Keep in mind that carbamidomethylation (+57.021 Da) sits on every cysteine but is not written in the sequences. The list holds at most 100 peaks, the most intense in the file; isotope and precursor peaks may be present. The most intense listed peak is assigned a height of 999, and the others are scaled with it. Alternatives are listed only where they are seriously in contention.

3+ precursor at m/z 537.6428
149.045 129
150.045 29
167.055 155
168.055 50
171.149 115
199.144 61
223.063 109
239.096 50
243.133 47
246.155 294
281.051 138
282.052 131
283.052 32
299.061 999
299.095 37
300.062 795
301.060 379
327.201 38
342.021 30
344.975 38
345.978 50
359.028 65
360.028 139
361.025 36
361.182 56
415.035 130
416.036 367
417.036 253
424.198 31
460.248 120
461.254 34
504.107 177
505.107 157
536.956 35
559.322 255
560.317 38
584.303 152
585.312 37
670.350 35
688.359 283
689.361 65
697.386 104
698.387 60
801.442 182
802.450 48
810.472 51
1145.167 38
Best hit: VVQAADIILEVVDAR (prob. 99%)
PTMs: none | Precursor error: +1.6 ppm | Backbone bonds with an ion: 10 of 14 | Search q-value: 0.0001 | Organism: Nezara viridula | Observed mass: 1609.907 Da | Order taken from the database: A4-D6, A14-R15
Explained peaks:
- 171.15: a2+
- 199.14: b2+
- 246.16: y2+
- 327.20: b3+
- 361.18: y3+
- 460.25: y4+
- 461.25: y4+ M+1
- 559.32: y5+
- 584.30: b6+
- 585.31: b6+ M+1
- 670.35: y6-H2O+
- 688.36: y6+
- 689.36: y6+ M+1
- 697.39: b7+
- 698.39: b7+ M+1
- 801.44: y7+
- 802.45: y7+ M+1
- 810.47: b8+

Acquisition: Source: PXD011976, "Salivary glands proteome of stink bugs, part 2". The analysed material came from Nezara viridula. Sample conditions: material: salivary glands; sex and stage: mature female; extract: soluble protein extract, trypsin digest. The proteins were cleaved with trypsin. Instrument | Q Exactive Plus.